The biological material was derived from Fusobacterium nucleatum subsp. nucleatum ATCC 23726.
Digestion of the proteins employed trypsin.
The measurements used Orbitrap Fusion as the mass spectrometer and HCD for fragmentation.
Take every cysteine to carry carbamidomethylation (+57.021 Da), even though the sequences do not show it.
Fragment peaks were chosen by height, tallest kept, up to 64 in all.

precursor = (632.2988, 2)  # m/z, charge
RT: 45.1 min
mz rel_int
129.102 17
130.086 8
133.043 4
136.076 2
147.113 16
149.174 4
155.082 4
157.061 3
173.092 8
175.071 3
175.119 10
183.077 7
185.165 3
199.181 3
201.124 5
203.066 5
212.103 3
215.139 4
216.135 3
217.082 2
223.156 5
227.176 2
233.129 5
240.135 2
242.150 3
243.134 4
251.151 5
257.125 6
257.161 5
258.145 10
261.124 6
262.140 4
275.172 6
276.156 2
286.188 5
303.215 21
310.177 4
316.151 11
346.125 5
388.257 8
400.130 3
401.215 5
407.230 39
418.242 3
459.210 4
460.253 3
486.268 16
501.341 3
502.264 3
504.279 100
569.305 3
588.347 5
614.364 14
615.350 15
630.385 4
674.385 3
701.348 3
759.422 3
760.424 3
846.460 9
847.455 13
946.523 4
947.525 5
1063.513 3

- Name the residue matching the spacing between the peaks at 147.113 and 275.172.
  The spacing comes out at 128.059. That corresponds to glutamine (Q), residue mass 128.059.

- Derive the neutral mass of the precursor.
  1262.583 Da; that is (m/z − 1.00728) times 2.

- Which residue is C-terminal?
  Residue: lysine (K).

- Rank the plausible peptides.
  EAGCSEEIIQK
Match probability: 0.99
Lower-ranked matches: -

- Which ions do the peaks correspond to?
  147.11 -> y1+ | 275.17 -> y2+ | 388.26 -> y3+ | 501.34 -> y4+ | 630.39 -> y5+ | 759.42 -> y6+ | 846.46 -> y7+ | 1063.51 -> y9+ | 129.10 -> y1-H2O+ | 130.09 -> y1-NH3+ | 257.16 -> y2-H2O+ | 258.15 -> y2-NH3+ | 183.08 -> b2-H2O+ | 400.13 -> b4-H2O+ | 173.09 -> a2+ | 133.04 -> imm(C(cam))

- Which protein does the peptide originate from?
  Polyprenyl synthetase (HMPREF0397_1654, D5REL9), residues 186 to 196.

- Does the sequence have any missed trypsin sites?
  It has none.